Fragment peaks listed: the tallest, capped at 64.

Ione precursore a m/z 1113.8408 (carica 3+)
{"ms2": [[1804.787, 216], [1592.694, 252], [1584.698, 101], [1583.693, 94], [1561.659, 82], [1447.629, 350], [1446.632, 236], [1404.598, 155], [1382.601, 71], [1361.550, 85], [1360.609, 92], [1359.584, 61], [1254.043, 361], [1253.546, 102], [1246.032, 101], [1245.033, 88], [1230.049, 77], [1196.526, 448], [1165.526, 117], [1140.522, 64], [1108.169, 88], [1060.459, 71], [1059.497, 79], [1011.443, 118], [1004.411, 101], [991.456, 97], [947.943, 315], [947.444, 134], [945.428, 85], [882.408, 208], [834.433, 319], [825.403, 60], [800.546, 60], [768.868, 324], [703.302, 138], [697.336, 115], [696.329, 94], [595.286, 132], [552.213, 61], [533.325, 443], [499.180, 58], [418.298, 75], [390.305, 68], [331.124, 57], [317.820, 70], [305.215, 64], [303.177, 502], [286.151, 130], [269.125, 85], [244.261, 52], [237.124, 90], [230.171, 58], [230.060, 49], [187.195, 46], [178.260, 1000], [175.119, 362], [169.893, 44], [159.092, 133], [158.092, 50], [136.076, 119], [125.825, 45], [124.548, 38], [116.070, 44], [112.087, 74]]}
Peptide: [TMTpro]-LDWDDRTTNDLEDSYGQEWTYEQR
Reliability: 99%
Chemical formula: C138[13C]7H208N36[15N]2O53; Source protein: Sodium/potassium-transporting ATPase subunit alpha-2 (Atp1a2, Q6PIE5); Taxon: Mus musculus
Peak labels:
y1 175.119
y2 303.177
y4 595.286
y5 696.329
y6 882.408
y7 1011.443
y9 1196.526
y10 1359.584
y11 1446.632
y12 1561.659
y20++ 1253.546
b1 418.298
b2 533.325
b4 834.433
b10++ 768.868
b11++ 825.403
b13++ 947.444
y1-NH3 158.092
y2-NH3 286.151
y20-NH3++ 1245.033
a1 390.305
precursor-NH3+++ 1108.169
TND internal 331.124
imm R-NH3 112.087
imm Y 136.076
imm W 159.092
cleaved tag 305.215
y11 iso1 1447.629

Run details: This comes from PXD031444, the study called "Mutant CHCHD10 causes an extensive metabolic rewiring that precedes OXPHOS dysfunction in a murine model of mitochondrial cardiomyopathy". Material from Mus musculus was analysed. Recorded for this sample: material: heart. Proteolysis: trypsin. The fragmentation method was HCD, and the measurements were made on Orbitrap Fusion Lumos.